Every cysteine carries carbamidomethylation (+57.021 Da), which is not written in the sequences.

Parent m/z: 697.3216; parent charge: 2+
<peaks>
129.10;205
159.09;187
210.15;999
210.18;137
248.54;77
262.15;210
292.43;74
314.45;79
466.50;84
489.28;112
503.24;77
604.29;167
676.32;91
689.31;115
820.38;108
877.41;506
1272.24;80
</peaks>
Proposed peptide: WSDKGSEN(+0.98)NLSR 90%; WSDKGSENN(+0.98)LSR 5%
Molecular formula: C57H88N18O23 | Backbone bonds with an ion: 6 of 11 | Precursor neutral mass: 1392.629 Da | Residues whose order the peaks leave open: W1-D3, S6-E7, N9-L10, S11-R12
Peak assignments (top candidate):
159.09 → immonium W
262.15 → y2
489.28 → y4
503.24 → y9++
604.29 → y5
820.38 → y7
877.41 → y8

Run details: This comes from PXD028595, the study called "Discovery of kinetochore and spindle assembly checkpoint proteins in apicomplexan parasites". This sample is of Plasmodium berghei anka origin. Conditions of this sample: strain: ANKA; extract: immunoprecipitation (on-bead digest). Note that the instrument was Q Exactive HF.